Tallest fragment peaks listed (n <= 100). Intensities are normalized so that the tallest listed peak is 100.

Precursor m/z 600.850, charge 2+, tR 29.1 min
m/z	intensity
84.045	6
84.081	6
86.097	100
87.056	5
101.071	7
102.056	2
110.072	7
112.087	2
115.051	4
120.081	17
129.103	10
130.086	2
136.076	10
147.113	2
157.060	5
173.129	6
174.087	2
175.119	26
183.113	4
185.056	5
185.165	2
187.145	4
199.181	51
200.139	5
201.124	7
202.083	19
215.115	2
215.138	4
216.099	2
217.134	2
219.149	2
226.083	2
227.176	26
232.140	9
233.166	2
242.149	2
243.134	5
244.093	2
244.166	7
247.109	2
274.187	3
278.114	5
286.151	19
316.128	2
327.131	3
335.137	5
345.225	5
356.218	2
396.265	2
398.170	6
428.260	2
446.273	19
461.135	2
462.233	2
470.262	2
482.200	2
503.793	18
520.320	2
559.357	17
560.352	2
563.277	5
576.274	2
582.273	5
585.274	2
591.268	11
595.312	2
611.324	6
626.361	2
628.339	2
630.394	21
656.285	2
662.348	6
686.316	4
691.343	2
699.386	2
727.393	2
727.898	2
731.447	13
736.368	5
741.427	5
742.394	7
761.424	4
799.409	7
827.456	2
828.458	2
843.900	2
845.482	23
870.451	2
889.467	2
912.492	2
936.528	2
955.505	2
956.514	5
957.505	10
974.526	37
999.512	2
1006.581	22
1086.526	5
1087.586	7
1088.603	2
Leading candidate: LLENTAITIGR (99%)
Modified residues: none
Theoretical neutral mass: 1199.6874 Da
Matched intensity: 54%
Protein: Transportin-1 (TNPO1, Q92973)
Organism: Homo sapiens
Neutral mass: 1199.685 Da
Order not shown by the fragments: none
Fragment assignments:
Imm-L/I: 86.097
a2: 199.181
y9: 974.526
b2: 227.176
y1: 175.119
y8: 845.482
y6: 630.394
y4: 446.273
y5: 559.357
y7: 731.447
y9-NH3: 957.505
y2: 232.140
Imm-E-H2O: 84.045
LE internal: 243.134
y9-H2O: 956.514
Imm-N: 87.056
y3: 345.225
IT-CO internal: 187.145
IT internal: 215.138
Imm-E: 102.056
Imm-R-NH3: 112.087
y8-NH3: 828.458
EN-H2O internal: 226.083
b3: 356.218
EN internal: 244.093
b4: 470.262
y2-NH3: 215.115
y4-H2O: 428.260
NT internal: 216.099

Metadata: The sample was obtained from Homo sapiens. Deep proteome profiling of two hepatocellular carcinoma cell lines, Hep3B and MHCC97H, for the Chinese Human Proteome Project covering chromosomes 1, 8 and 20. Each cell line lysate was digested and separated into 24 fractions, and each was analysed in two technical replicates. Conditions of this sample: run type: fraction series; strain: MHCC97H; material: cells; health: hepatocellular carcinoma; method: Q Exactive, data-dependent LC-MS/MS; fraction: fraction 11. Peptides were fragmented with HCD.